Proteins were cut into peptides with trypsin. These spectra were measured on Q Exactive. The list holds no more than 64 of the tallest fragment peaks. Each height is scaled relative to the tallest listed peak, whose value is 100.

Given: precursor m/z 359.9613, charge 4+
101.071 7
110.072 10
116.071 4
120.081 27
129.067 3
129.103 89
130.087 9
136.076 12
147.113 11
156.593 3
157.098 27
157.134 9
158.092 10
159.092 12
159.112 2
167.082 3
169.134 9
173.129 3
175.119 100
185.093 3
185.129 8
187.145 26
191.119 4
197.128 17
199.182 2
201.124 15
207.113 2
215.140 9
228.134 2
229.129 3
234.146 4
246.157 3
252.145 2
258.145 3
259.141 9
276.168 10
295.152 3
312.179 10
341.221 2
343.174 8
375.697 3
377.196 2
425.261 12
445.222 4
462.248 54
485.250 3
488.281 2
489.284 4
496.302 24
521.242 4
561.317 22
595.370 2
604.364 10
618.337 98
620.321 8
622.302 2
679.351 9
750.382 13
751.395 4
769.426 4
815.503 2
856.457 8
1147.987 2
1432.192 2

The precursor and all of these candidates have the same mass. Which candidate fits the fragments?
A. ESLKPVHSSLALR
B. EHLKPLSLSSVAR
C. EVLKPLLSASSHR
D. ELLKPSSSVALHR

The answer is ELLKPSSSVALHR, option D.

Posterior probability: 0.99
Peak labels:
175.119 → y1 +R
312.179 → y2 +H
156.593 → y2^2
425.261 → y3 +L
496.302 → y4 +A
595.370 → y5 +V
228.134 → y6^3 +S
769.426 → y7 +S
856.457 → y8 +S
158.092 → y1-NH3
295.152 → y2-NH3
234.146 → b4-NH3^2
215.140 → a2
258.145 → internal SVA
110.072 → imm H